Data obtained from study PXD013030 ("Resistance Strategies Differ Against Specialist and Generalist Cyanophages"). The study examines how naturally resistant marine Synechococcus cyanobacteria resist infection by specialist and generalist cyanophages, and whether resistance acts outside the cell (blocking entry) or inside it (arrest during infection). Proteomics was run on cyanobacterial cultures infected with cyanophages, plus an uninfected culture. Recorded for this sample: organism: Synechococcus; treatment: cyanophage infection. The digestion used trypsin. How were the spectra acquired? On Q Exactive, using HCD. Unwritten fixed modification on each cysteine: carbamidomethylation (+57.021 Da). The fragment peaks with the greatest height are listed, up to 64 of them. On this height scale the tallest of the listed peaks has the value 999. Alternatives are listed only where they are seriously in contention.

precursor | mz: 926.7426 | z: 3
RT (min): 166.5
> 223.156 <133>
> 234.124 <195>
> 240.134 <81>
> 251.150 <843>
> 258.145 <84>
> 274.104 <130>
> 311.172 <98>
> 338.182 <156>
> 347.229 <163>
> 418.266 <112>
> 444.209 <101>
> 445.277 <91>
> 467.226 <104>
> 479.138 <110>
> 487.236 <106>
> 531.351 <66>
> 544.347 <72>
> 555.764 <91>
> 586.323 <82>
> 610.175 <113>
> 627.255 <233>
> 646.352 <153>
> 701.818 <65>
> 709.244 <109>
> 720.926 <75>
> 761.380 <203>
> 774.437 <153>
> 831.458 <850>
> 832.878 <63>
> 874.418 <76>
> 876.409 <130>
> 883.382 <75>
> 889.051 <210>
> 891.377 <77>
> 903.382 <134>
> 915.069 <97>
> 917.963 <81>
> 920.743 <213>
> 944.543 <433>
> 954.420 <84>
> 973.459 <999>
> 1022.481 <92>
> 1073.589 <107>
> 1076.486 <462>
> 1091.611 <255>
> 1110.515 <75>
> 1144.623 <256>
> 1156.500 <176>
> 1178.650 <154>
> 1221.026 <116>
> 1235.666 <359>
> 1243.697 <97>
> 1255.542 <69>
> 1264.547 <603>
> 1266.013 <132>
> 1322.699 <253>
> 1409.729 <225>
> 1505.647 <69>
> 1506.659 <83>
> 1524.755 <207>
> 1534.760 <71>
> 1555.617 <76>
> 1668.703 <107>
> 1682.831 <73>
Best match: LHSECPFGSVFDEYHPN(+0.98)DSAALER, 0.99
Precursor error: +1.2 ppm
Matched intensity: 50%
Backbone bonds with an ion: 13 of 23
Measured neutral mass: 2777.206 Da
Annotation:
> 223.156 <133> (a2)
> 234.124 <195> (?)
> 240.134 <81> (?)
> 251.150 <843> (b2)
> 258.145 <84> (?)
> 274.104 <130> (internal-DSA)
> 311.172 <98> (?)
> 338.182 <156> (b3)
> 347.229 <163> (?)
> 418.266 <112> (?)
> 444.209 <101> (?)
> 445.277 <91> (?)
> 467.226 <104> (b4)
> 479.138 <110> (?)
> 487.236 <106> (y9^2)
> 531.351 <66> (?)
> 544.347 <72> (?)
> 555.764 <91> (y10^2)
> 586.323 <82> (?)
> 610.175 <113> (?)
> 627.255 <233> (b5)
> 646.352 <153> (y6)
> 701.818 <65> (y12^2)
> 709.244 <109> (?)
> 720.926 <75> (?)
> 761.380 <203> (y7)
> 774.437 <153> (?)
> 831.458 <850> (?)
> 832.878 <63> (?)
> 874.418 <76> (?)
> 876.409 <130> (y8)
> 883.382 <75> (?)
> 889.051 <210> (y23^3)
> 891.377 <77> (?)
> 903.382 <134> (b15^2)
> 915.069 <97> (?)
> 917.963 <81> (?)
> 920.743 <213> (p-H2O^3)
> 944.543 <433> (?)
> 954.420 <84> (y17^2)
> 973.459 <999> (y9)
> 1022.481 <92> (?)
> 1073.589 <107> (?)
> 1076.486 <462> (y19^2)
> 1091.611 <255> (?)
> 1110.515 <75> (y10)
> 1144.623 <256> (?)
> 1156.500 <176> (y20^2)
> 1178.650 <154> (?)
> 1221.026 <116> (y21^2)
> 1235.666 <359> (?)
> 1243.697 <97> (?)
> 1255.542 <69> (y22-H2O^2)
> 1264.547 <603> (y22^2)
> 1266.013 <132> (?)
> 1322.699 <253> (?)
> 1409.729 <225> (?)
> 1505.647 <69> (b13)
> 1506.659 <83> (b13 13C)
> 1524.755 <207> (?)
> 1534.760 <71> (?)
> 1555.617 <76> (?)
> 1668.703 <107> (b14)
> 1682.831 <73> (?)